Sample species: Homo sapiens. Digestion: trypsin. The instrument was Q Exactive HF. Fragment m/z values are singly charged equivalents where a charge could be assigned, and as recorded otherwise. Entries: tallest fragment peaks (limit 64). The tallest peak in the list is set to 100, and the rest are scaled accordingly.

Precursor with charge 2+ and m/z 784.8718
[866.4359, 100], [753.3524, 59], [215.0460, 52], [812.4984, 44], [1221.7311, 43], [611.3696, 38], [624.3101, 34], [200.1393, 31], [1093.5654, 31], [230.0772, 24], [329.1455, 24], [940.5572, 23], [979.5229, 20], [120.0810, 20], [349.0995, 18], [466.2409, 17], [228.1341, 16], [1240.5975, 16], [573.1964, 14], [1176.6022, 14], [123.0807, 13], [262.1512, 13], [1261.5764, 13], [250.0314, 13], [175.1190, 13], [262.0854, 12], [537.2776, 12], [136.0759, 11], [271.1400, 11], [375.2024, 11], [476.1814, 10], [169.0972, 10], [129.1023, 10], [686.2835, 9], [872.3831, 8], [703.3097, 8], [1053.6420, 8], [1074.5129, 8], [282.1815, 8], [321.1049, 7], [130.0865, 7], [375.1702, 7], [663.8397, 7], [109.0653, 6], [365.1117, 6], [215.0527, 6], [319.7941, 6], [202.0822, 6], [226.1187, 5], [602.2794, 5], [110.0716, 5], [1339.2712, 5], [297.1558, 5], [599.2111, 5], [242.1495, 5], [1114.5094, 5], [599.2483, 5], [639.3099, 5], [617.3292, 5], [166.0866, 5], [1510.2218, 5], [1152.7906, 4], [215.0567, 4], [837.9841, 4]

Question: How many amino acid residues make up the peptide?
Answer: Length: 14 residues.

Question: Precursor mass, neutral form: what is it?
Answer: That works out to 1567.729 Da: (m/z − 1.00728) × 2.

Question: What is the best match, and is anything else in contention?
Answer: NDVM(+15.99)NLLESAGFSR (prob. 99%)

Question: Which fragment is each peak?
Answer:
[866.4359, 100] [y8+], [753.3524, 59] [y7+], [215.0460, 52] [unassigned], [812.4984, 44] [unassigned], [1221.7311, 43] [unassigned], [611.3696, 38] [unassigned], [624.3101, 34] [y6+], [200.1393, 31] [int(NL-CO)], [1093.5654, 31] [y10+], [230.0772, 24] [b2+], [329.1455, 24] [b3+], [940.5572, 23] [unassigned], [979.5229, 20] [y9+], [120.0810, 20] [imm. F], [349.0995, 18] [unassigned], [466.2409, 17] [y4+], [228.1341, 16] [int(NL)], [1240.5975, 16] [y11+], [573.1964, 14] [b5-NH3+], [1176.6022, 14] [y11-CH4SO+], [123.0807, 13] [unassigned], [262.1512, 13] [y2+], [1261.5764, 13] [unassigned], [250.0314, 13] [unassigned], [175.1190, 13] [y1+], [262.0854, 12] [int(M(+15.99)N)], [537.2776, 12] [y5+], [136.0759, 11] [unassigned], [271.1400, 11] [unassigned], [375.2024, 11] [unassigned], [476.1814, 10] [b4+], [169.0972, 10] [unassigned], [129.1023, 10] [unassigned], [686.2835, 9] [b6-NH3+], [872.3831, 8] [unassigned], [703.3097, 8] [b6+], [1053.6420, 8] [unassigned], [1074.5129, 8] [unassigned], [282.1815, 8] [unassigned], [321.1049, 7] [unassigned], [130.0865, 7] [unassigned], [375.1702, 7] [int(M(+15.99)NL)], [663.8397, 7] [unassigned], [109.0653, 6] [unassigned], [365.1117, 6] [unassigned], [215.0527, 6] [unassigned], [319.7941, 6] [unassigned], [202.0822, 6] [a2+], [226.1187, 5] [unassigned], [602.2794, 5] [unassigned], [110.0716, 5] [unassigned], [1339.2712, 5] [unassigned], [297.1558, 5] [unassigned], [599.2111, 5] [unassigned], [242.1495, 5] [unassigned], [1114.5094, 5] [unassigned], [599.2483, 5] [unassigned], [639.3099, 5] [b6-CH4SO+], [617.3292, 5] [unassigned], [166.0866, 5] [unassigned], [1510.2218, 5] [unassigned], [1152.7906, 4] [unassigned], [215.0567, 4] [unassigned], [837.9841, 4] [unassigned]

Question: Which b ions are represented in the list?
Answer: b2, b3, b4 and b6.

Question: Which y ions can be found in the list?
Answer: y1, y2, y4, y5, y6, y7, y8, y9, y10 and y11.